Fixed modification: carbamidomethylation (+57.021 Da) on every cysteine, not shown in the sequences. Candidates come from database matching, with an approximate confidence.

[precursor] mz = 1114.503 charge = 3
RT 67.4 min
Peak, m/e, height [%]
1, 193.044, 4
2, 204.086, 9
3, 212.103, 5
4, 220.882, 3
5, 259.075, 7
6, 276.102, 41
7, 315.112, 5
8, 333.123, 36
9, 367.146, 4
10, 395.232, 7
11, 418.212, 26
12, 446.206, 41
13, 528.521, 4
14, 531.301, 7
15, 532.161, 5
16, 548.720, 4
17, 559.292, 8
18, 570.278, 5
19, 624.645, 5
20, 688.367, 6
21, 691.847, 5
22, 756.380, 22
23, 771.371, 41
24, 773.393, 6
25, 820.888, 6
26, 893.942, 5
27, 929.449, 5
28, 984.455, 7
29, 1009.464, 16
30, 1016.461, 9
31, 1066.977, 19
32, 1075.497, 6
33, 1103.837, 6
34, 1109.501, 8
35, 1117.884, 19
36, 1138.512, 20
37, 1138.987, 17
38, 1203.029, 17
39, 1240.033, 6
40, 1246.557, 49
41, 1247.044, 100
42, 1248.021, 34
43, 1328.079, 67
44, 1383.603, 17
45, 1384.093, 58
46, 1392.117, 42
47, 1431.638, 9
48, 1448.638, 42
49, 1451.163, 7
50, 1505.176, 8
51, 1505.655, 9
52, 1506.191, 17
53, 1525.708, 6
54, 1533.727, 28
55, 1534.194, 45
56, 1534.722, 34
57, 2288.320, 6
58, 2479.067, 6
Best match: M(+15.99)QGLLQYSEE(+14.02)DCAFEEEIRPDGYNVYR (more likely than not, 80%) / M(+15.99)QGLLQYSE(+14.02)EDCAFEEEIRPDGYNVYR (less likely, 5%)
Too few site-determining ions to place the modification firmly.
Protein's organism: Homo sapiens
Peak identities (best match): y21 2+ 1328.079, y20 2+ 1246.557, y23 2+ 1448.638, y22 2+ 1392.117, b4 446.206, y6 771.371, b2 276.102, b3 333.123, a4 418.212, y18 2+ 1138.512, y17 2+ 1066.977, y19 2+ 1203.029, y22-NH3 2+ 1383.603, y16 2+ 1009.464, b5 559.292, y24 2+ 1505.176, b2-NH3 259.075, a5 531.301, y15 2+ 929.449, y9 2+ 570.278, b3-H2O 315.112, b2-CH4SO 212.103

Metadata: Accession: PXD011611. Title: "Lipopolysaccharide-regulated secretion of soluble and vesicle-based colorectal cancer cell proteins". Source organism: Homo sapiens. The sample: health: colorectal cancer. Protease: trypsin. Acquisition: HCD on Q Exactive.